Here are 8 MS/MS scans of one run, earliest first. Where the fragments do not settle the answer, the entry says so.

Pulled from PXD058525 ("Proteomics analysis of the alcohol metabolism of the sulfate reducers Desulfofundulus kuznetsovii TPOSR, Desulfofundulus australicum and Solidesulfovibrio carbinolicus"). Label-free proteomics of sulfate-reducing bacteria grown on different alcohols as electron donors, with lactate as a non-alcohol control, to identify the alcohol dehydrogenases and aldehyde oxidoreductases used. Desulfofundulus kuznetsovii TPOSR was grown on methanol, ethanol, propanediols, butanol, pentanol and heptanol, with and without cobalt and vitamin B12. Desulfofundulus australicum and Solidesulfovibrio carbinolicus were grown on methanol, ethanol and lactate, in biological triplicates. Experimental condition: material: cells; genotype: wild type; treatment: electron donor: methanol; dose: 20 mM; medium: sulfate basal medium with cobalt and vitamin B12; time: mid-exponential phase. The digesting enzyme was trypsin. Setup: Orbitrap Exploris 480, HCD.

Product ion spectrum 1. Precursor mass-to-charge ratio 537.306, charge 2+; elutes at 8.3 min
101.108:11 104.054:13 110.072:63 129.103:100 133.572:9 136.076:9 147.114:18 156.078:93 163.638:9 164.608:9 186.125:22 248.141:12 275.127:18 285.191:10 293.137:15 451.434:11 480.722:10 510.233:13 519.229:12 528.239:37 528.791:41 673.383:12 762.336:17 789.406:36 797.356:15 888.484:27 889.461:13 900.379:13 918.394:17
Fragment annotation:
m/z 147.114: y1 +K
m/z 789.406: y8
m/z 888.484: y9 +V
m/z 186.125: b2 +GK
m/z 285.191: b3 +V
m/z 129.103: y1-H2O
m/z 528.791: prec-NH3++
m/z 101.108: Imm-K
Candidate: GKVSSGLNSPK
Assignment confidence: likely

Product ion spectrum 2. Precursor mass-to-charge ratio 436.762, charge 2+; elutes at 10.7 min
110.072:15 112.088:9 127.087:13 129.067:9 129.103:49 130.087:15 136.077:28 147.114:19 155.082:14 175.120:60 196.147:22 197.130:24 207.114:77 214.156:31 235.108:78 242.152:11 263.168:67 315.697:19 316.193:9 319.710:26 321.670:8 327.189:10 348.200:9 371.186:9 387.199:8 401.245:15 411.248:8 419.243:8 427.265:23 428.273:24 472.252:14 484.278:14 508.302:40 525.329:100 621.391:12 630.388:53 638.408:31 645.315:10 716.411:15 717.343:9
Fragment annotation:
m/z 175.120: y1 +R
m/z 428.273: y3 +PR
m/z 525.329: y4 +P
m/z 263.168: y4++
m/z 638.408: y5 +L
m/z 319.710: y5++
m/z 401.245: y6++ +Y
m/z 235.108: b2 +AY
m/z 411.248: y3-NH3
m/z 508.302: y4-NH3
m/z 621.391: y5-NH3
m/z 207.114: a2
m/z 112.088: Imm-R-NH3
m/z 136.077: Imm-Y
Candidate: AYLPPRR
Assignment confidence: likely

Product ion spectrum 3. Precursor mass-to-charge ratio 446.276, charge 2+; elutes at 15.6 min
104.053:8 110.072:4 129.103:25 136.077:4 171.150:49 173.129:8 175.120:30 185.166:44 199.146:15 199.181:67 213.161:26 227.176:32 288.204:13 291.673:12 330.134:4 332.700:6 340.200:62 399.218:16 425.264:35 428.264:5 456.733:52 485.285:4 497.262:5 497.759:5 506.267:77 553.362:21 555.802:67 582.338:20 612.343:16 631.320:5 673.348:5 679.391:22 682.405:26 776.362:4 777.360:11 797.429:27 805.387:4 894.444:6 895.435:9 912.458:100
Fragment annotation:
m/z 175.120: y1 +R
m/z 428.264: y4 +PGV
m/z 485.285: y5 +G
m/z 582.338: y6 +P
m/z 291.673: y6++
m/z 679.391: y7 +P
m/z 340.200: y7++
m/z 213.161: b2 +IV
m/z 185.166: a2
Candidate: IVPPGPGVR
Assignment confidence: probable
Elemental formula: C41H70N12O10
Calculated mass: 890.5338 Da
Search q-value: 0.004
Order not fixed by the main ion series: I1-V2, P6-V8
Likely also present: ILVVDDEKHIR, charge 3, m/z 446.26; its peaks: b2 227.176, y2 288.204, y3 425.264, y4 553.362, y5 682.405, y6 797.429, y7 912.458

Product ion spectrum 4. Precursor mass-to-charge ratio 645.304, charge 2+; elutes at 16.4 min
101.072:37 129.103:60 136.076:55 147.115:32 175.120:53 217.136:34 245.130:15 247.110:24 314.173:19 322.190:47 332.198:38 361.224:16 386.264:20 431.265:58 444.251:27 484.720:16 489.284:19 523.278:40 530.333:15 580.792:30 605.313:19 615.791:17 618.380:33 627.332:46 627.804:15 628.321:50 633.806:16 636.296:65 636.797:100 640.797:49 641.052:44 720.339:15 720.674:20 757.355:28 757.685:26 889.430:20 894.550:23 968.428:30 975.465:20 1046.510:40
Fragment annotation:
m/z 175.120: y1 +R
m/z 322.190: y2 +F
m/z 605.313: y5 +GPE
m/z 889.430: y7 +FH
m/z 523.278: y8++ +R
m/z 580.792: y9++ +D
m/z 968.428: b8
m/z 484.720: b8++
m/z 636.296: prec-H2O++
m/z 636.797: prec-NH3++
Candidate: EDRFHGPEFR
Assignment confidence: likely

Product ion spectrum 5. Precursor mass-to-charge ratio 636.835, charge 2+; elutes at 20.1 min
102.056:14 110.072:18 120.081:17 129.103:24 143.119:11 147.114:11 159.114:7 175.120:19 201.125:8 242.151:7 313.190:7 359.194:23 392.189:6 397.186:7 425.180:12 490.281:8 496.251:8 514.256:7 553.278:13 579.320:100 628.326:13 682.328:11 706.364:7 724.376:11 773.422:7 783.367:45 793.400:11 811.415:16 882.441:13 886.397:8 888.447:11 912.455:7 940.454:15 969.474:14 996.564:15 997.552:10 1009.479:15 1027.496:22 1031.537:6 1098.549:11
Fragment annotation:
m/z 175.120: y1 +R
m/z 773.422: y6
m/z 888.447: y7 +D
m/z 579.320: y9++ +LR
m/z 886.397: b7
m/z 1098.549: b9 +VL
m/z 201.125: a2
m/z 628.326: prec-NH3++
m/z 102.056: Imm-E
Candidate: DLRDEQEVLR
Assignment confidence: probable
Elemental formula: C52H89N17O20
Calculated mass: 1271.6470 Da
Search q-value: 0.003
Order not fixed by the main ion series: L2-R3, E5-E7, V8-L9
Likely also present: GRYLFSSESVTEGHPDK, charge 3, m/z 636.98; its peaks: y1 147.114, y3 359.194, b4 490.281, y4 496.251, y5 553.278, y7 783.367, b7 811.415, y8 882.441, b8 940.454, y9 969.474, b9 1027.496

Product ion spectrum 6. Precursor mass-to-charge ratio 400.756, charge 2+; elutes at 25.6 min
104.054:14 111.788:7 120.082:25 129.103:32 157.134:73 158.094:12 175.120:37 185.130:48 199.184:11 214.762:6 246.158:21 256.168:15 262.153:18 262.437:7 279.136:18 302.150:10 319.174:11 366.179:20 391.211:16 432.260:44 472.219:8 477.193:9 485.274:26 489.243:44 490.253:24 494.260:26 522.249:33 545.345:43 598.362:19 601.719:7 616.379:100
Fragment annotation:
m/z 175.120: y1 +R
m/z 319.174: y3 +SG
m/z 432.260: y4 +L
m/z 545.345: y5 +L
m/z 616.379: y6 +A
m/z 185.130: b2 +AL
m/z 256.168: b3 +A
m/z 158.094: y1-NH3
m/z 302.150: y3-NH3
m/z 157.134: a2
Candidate: ALALLSGR
Assignment confidence: probable
Elemental formula: C35H65N11O10
Calculated mass: 799.4916 Da
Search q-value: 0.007
Order not fixed by the main ion series: A1-L2, S6-G7

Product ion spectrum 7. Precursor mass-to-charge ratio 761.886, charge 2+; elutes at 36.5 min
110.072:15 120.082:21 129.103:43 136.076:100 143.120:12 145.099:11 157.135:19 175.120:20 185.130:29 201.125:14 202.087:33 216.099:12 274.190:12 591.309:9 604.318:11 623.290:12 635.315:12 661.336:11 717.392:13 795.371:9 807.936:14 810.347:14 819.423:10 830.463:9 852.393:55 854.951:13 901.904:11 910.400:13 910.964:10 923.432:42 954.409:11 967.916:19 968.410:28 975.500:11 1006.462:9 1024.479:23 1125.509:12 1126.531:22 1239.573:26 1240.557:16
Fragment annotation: no ion series assigned
Candidate: unknown

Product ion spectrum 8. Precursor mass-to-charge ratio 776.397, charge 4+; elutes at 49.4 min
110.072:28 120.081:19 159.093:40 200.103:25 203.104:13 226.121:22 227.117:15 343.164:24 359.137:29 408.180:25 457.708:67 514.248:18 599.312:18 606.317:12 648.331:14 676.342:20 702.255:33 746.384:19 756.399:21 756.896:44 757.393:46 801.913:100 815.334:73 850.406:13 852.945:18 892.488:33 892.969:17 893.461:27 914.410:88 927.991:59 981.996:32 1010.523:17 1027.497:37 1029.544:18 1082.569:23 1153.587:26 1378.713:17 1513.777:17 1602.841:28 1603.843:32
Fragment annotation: no ion series assigned
Candidate: unidentified